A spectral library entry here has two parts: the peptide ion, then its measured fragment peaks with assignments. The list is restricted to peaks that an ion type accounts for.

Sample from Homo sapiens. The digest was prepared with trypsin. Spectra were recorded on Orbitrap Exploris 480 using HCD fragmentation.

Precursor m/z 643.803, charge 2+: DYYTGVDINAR
136.076/1000 "immonium Y"
228.135/195 "int. IN"
251.103/842 "a2"
279.099/273 "b2"
473.283/315 "y4"
495.758/71 "y9-H2O^2+"
588.314/211 "y5"
687.380/100 "y6"
744.397/594 "y7"
845.448/615 "y8"
1008.506/323 "y9"
Probability: 0.99

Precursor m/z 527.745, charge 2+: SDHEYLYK
129.102/713 "y1-H2O"
130.086/639 "y1-NH3"
136.076/1000 "immonium Y"
147.113/896 "y1"
175.072/76 "a2"
203.066/52 "b2"
253.095/46 "int. DH"
265.119/41 "int. EY-CO"
267.108/173 "int. HE"
292.167/59 "y2-H2O"
293.115/50 "int. EY"
310.176/388 "y2"
322.114/166 "b3-H2O"
340.125/201 "b3"
382.137/40 "int. DHE"
406.196/60 "int. EYL"
412.163/51 "int. HEY-H2O"
423.262/81 "y3"
426.716/417 "y6^2+"
430.172/97 "int. HEY"
441.174/59 "a4"
451.158/88 "b4-H2O"
469.168/440 "b4"
475.223/40 "y7-H2O^2+"
484.232/138 "y7^2+"
518.741/112 "parent-H2O^2+"
543.257/153 "int. HEYL"
586.326/141 "y4"
604.236/110 "a5"
614.222/107 "b5-H2O"
632.231/625 "b5"
715.368/188 "y5"
717.321/104 "a6"
745.315/394 "b6"
852.425/95 "y6"
908.371/42 "b7"
Probability: 0.99

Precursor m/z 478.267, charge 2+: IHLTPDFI
120.081/1000 "immonium F"
132.102/403 "y1"
213.087/121 "int. PD"
251.151/410 "b2"
279.172/134 "y2"
364.236/254 "b3"
465.283/250 "b4"
677.366/167 "b6"
Probability: 0.99

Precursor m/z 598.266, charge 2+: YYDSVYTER
136.076/1000 "immonium Y"
175.120/84 "y1"
299.139/424 "a2"
568.274/204 "y4"
754.374/210 "y6"
869.399/598 "y7"
1032.462/195 "y8"
Probability: 0.99